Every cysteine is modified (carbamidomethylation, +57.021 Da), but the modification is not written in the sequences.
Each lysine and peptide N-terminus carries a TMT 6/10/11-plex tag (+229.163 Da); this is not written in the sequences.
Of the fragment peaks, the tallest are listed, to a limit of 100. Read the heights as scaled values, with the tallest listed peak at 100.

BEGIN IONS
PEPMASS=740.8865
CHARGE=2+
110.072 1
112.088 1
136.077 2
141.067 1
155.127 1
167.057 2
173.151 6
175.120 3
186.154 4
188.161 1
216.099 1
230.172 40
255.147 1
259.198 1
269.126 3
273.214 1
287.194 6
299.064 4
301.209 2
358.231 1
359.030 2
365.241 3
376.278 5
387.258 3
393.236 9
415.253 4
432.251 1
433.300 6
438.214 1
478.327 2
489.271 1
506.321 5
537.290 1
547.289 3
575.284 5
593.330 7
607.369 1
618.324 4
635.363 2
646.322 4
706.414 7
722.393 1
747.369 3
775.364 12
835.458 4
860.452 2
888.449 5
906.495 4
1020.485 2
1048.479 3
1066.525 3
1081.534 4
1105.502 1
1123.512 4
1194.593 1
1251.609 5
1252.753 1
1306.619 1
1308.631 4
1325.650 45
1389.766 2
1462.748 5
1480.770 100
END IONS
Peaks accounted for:
230.172: intact tag
259.198: a(1)
287.194: b(1)
376.278: y(1)
387.258: a(2)
415.253: b(2)
433.300: y(2)
547.289: a(3)
575.284: b(3)
593.330: y(3)
618.324: a(4)
646.322: b(4)
706.414: y(4)
747.369: a(5)
775.364: b(5)
835.458: y(5)
860.452: a(6)
888.449: b(6)
906.495: y(6)
1020.485: a(7)
1048.479: b(7)
1066.525: y(7)
1105.502: b(8)
1194.593: y(8)
1480.770: precursor
What it could be:
1) GQCAELCGK (almost certain, 99%)
Formula: C55[13C]8H107N15[15N]2O19S2
Mass error: +0.3 ppm
Backbone bonds with an ion: 8 of 8
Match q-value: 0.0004
Protein: Cytochrome c oxidase subunit 2 (ctaC, Q0KES8)
Protein positions: 237-245
Organism: Cupriavidus necator
Precursor neutral mass: 1479.758 Da

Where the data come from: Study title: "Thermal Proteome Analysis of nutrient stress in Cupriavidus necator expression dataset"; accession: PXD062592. The sample analysed here came from Cupriavidus necator H16. Proteins were cut into peptides with trypsin. Spectrometer: Q Exactive. Multiply charged fragments may be listed at their singly charged m/z, since the data were charge-deconvoluted.